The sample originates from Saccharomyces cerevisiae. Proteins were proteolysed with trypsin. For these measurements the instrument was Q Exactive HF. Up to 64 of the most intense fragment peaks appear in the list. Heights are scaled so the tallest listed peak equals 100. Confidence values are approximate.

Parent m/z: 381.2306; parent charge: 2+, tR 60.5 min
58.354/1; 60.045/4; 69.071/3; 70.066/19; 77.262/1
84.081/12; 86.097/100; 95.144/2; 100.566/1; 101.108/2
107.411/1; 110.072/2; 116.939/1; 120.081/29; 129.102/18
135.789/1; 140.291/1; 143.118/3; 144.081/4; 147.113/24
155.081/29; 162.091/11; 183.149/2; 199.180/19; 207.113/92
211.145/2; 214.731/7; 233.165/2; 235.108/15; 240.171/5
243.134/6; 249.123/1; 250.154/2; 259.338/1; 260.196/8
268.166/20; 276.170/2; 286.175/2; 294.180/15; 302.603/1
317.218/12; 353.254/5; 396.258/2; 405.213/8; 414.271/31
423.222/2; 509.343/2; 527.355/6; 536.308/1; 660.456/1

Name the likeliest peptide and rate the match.
SFLPGLK, probability 98%

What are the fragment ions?
86.097 [imm. L/I], 207.113 [a2], 414.271 [y4], 155.081 [int. PG], 120.081 [imm. F], 147.113 [y1], 268.166 [int. LPG], 70.066 [imm. P], 129.102 [y1-H2O], 235.108 [b2], 317.218 [y3], 84.081 [imm. K-NH3], 260.196 [y2], 527.355 [y5], 60.045 [a1], 183.149 [int. LP-CO], 211.145 [int. LP], 396.258 [y4-H2O], 101.108 [imm. K]

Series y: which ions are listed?
y1, y2, y3, y4 and y5.

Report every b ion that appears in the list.
b2.

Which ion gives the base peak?
m/z 86.097 is labelled imm. L/I, which refers to the immonium ion of leucine or isoleucine.

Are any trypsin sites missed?
No.